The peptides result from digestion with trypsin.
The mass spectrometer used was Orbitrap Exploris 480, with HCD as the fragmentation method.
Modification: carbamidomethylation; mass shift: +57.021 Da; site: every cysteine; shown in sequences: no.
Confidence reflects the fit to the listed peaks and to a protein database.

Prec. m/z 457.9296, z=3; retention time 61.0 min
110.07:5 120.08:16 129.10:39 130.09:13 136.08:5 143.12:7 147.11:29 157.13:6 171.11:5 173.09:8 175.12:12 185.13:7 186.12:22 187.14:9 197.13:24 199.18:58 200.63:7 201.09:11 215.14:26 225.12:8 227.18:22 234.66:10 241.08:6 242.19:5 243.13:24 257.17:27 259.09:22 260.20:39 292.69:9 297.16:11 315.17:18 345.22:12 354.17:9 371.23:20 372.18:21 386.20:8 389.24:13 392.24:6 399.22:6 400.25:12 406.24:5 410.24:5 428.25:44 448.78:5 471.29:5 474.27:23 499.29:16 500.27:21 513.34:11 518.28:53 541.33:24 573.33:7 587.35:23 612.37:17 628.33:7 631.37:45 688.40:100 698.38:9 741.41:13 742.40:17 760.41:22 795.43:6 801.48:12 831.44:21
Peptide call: GKEILAEIEELK (almost certain)
Intensity explained: 48%
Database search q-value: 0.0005
Observed mass: 1370.767 Da
Fragment matches:
y(4) 518.28
y(5) 631.37
b(4) 428.25
y(1)-H2O 129.10
y(2) 260.20
y(1) 147.11
b(5) 541.33
y(6) 760.41
b(2) 186.12
y(4)-H2O 500.27
y(7) 831.44
internal EIE 372.18
y(3)-H2O 371.23
b(3) 315.17
b(6) 612.37
y(6)-H2O 742.40
y(3) 389.24
b(7) 741.41
y(1)-NH3 130.09
a(4) 400.25
a(5) 513.34
b(3)-H2O 297.16
internal EIE-H2O 354.17
b(4)-H2O 410.24
y(2)-H2O 242.19